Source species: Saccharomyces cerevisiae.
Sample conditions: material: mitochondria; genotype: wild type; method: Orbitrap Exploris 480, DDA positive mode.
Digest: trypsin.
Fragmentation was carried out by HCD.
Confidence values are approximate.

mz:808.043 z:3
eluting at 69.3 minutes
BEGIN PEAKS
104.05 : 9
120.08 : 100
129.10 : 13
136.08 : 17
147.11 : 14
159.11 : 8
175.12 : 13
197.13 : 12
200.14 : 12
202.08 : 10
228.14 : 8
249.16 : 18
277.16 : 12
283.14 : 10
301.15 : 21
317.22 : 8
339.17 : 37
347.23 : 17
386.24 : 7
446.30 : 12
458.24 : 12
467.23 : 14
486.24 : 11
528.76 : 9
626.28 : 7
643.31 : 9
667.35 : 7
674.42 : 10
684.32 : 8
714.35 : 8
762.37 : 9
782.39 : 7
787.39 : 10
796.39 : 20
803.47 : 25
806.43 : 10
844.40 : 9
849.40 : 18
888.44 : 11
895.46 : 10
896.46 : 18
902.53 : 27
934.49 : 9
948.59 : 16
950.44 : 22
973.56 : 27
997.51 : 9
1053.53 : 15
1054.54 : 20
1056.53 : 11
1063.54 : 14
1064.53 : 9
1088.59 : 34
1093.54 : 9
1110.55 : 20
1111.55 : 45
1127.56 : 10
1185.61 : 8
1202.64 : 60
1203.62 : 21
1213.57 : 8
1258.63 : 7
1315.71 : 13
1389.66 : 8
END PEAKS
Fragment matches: imm. M 104.05 | imm. F 120.08 | y1-H2O 129.10 | imm. Y 136.08 | y1 147.11 | y2-H2O 200.14 | a2 249.16 | b2 277.16 | y7 762.37 | y8 849.40 | y9 950.44 | y10 1063.54
Likeliest peptide: YIVDTNNMNFFITSDSDVQAK, probability 0.90
Calculated mass: 2421.1158 Da | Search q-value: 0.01 | From protein: Presequence protease, mitochondrial (CYM1, P32898) | Position in protein: 747-767 | Species: Saccharomyces cerevisiae | Order not shown by the fragments: Y1-I2, V3-F11, D15-A20